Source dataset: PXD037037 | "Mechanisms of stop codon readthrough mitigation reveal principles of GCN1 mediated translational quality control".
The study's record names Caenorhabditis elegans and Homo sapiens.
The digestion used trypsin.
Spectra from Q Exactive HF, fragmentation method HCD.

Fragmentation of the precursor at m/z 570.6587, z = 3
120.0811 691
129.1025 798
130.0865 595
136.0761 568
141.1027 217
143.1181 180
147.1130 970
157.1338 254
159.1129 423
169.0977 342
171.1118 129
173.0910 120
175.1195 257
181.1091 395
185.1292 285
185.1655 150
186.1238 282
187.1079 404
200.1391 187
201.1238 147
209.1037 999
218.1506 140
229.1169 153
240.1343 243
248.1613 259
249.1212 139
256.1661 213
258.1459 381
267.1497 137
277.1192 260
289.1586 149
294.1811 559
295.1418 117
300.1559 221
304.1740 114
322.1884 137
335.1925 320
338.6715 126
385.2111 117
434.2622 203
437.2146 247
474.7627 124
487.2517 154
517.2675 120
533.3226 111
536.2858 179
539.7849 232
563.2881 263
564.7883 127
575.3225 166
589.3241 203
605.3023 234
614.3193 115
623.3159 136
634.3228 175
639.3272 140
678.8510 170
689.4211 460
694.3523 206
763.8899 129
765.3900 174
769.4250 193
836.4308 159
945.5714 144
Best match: HAIDVSAAAK(+57.02)GVVVSTK, probability 0.90
Calculated monoisotopic mass: 1708.9472 Da
Precursor mass error: +4.1 ppm
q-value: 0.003
From protein: Large ribosomal subunit protein eL28 (rpl-28, Q21930)
Species: Caenorhabditis elegans
Measured neutral mass: 1708.954 Da
Labelled peaks: y1 = 147.1130; y2 = 248.1613; y3 = 335.1925; y4 = 434.2622; y7 = 689.4211; y9 = 945.5714; b2 = 209.1037; b3 = 322.1884; b4 = 437.2146; b5 = 536.2858; b6 = 623.3159; b7 = 694.3523; b8 = 765.3900; b9 = 836.4308; b11^2 = 539.7849; b12^2 = 589.3241; y1-H2O = 129.1025; y1-NH3 = 130.0865; b3-H2O = 304.1740; b6-H2O = 605.3023; b7-H2O^2 = 338.6715; a2 = 181.1091; int. VSA-H2O = 240.1343; int. GVV = 256.1661; int. VSA = 258.1459; int. AID = 300.1559